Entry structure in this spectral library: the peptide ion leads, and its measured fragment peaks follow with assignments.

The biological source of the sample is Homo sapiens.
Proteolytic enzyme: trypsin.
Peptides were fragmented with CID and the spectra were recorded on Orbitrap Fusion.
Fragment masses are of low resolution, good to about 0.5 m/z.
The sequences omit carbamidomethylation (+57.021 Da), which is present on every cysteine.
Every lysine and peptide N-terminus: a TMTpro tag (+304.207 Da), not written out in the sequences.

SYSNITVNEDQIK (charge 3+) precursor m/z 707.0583
450.3;5
451.3;60 <y1>
452.3;8 <y1 M+1>
468.3;2
476.8;5 <b6-H2O++>
485.9;3 <b6++>
487.2;5
526.1;14 <y6++>
526.8;4
564.4;12 <y2>
565.4;2 <y2 M+1>
600.3;2
626.1;3 <y8++>
657.0;13 <b9++>
687.2;4
689.2;3
692.4;5 <y3>
693.5;3
695.5;6
696.4;2
697.7;2
698.5;2
769.7;2
770.4;4
778.6;11 <b11++>
807.5;5 <y4>
826.3;7
827.0;2
834.1;3
835.2;100 <b12++>
836.5;3
869.5;8 <b5>
870.5;3 <b5 M+1>
970.6;2 <b6>
1050.6;5 <y6>
1051.6;3
1069.6;13 <b7>
1070.7;4 <b7 M+1>
1256.7;2
1257.9;2
P(correct): 0.99